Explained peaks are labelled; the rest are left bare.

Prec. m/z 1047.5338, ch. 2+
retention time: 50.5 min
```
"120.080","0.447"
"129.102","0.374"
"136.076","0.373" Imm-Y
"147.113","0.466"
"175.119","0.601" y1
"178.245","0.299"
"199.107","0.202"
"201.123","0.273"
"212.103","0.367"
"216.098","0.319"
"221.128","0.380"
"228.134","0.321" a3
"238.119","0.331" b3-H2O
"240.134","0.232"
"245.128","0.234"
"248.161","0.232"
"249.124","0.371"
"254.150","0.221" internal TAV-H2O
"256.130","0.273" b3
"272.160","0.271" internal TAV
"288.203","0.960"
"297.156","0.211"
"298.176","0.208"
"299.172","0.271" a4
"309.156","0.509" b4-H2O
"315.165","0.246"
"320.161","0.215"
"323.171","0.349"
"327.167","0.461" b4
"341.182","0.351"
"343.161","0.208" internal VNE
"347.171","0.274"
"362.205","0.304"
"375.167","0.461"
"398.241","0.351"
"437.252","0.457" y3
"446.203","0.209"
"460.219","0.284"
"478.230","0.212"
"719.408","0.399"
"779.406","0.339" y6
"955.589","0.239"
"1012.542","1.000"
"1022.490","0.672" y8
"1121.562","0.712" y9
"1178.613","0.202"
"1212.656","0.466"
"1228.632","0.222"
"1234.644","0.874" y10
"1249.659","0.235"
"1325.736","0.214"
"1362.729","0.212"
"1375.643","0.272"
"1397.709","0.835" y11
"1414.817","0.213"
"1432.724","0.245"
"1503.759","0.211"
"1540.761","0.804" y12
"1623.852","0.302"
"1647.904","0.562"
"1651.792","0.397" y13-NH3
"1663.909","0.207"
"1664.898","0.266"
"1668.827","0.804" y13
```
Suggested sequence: GPTAVQE[Methyl]YIVNEVQDVYR
Conf.: 0.90
Modifications: methylation on E7; Elemental formula: C93H144N24O31; Calculated monoisotopic mass: 2093.0429 Da; Precursor mass error: +4.8 ppm; Explained intensity: 41%; Backbone bonds with an ion: 11 of 17; Protein: DNA-directed RNA polymerase subunit beta' (rpoC, A0A2G9IHY2); Position in protein: 1240-1257; Taxon: Prevotella intermedia; Measured neutral mass: 2093.053 Da

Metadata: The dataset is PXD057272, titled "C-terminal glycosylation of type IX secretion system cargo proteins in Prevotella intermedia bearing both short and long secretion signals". The sample was taken from Prevotella intermedia ATCC 25611 = DSM 20706. Peptides were produced with trypsin as the protease. The measurements were made on Orbitrap Fusion Lumos.